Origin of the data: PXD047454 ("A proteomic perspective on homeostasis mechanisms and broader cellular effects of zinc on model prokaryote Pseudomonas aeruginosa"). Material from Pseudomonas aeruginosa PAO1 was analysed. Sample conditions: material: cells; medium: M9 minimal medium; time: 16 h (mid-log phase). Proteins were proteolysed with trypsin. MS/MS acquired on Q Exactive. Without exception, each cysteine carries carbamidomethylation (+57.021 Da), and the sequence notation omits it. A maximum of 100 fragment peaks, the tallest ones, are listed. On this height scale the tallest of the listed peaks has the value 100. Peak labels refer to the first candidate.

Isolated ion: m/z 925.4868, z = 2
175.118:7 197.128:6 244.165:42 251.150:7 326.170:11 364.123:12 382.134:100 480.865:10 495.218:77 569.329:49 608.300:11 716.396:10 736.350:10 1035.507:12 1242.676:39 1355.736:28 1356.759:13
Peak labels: {"y2 +PK": 244.17, "y5 +PVE": 569.33, "y6 +F": 716.40, "y12": 1242.68, "b3 +DEH": 382.13, "b4 +L": 495.22, "b5 +I": 608.30, "b10": 1035.51, "b3-H2O": 364.12, "internal PV": 197.13, "internal HL": 251.15, "internal PVE": 326.17}
Peptide: DEHLIGAAIDVFPVEPK, 99%
Elemental formula: C85H132N20O26
Calculated mass: 1848.9622 Da
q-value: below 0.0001
Protein: D-3-phosphoglycerate dehydrogenase (serA, Q9I6H5)
Neutral mass: 1848.959 Da
Order not fixed by the main ion series: D1-H3, G6-D10, P13-E15, P16-K17